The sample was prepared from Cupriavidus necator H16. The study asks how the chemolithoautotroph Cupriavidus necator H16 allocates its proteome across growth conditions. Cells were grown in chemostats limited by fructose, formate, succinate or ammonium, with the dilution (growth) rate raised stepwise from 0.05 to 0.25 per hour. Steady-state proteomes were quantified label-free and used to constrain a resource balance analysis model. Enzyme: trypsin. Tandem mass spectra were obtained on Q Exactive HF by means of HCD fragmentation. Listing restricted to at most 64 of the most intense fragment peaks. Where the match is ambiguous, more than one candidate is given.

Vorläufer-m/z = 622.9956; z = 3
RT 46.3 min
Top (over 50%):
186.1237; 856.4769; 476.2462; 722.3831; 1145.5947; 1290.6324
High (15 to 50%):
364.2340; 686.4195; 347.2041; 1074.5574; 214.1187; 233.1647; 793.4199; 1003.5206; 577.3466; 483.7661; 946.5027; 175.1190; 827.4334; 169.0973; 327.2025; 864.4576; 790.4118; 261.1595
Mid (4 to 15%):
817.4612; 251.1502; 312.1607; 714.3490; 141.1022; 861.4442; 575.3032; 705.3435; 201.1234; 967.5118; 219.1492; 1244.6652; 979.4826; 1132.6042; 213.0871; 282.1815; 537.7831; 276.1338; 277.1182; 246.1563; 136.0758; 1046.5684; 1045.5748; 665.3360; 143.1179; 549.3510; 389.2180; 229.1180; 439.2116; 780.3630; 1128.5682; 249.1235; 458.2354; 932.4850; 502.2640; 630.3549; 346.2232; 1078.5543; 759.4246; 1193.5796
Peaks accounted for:
y1: 175.1190
y2: 246.1563
y3: 347.2041
y4: 476.2462
y5 2+: 312.1607
y6: 722.3831
y7: 793.4199
y8: 864.4576
y9: 979.4826
y10: 1078.5543
y11: 1193.5796
y12: 1290.6324
y13 2+: 714.3490
y15 2+: 827.4334
b2: 214.1187
b3: 327.2025
b5: 577.3466
b9: 1003.5206
b9 2+: 502.2640
b10: 1074.5574
b10 2+: 537.7831
b11: 1145.5947
b12: 1244.6652
y4-H2O: 458.2354
b11-NH3: 1128.5682
a2: 186.1237
a5: 549.3510
a10: 1046.5684
internal PD: 213.0871
internal FE-CO: 249.1235
internal LH: 251.1502
internal FE: 277.1182
internal LLH: 364.2340
internal AAVF: 389.2180
Assignment: NVLLHPDVDAAVFETAR
Match confidence: almost certain
Alternative assignments: none
Molecular formula: C83H131N23O26; Intensity explained: 65%; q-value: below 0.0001; Source protein: Cyanophycin synthetase (cphA, Q0KDK0); Location: 527-543; Measured neutral mass: 1865.965 Da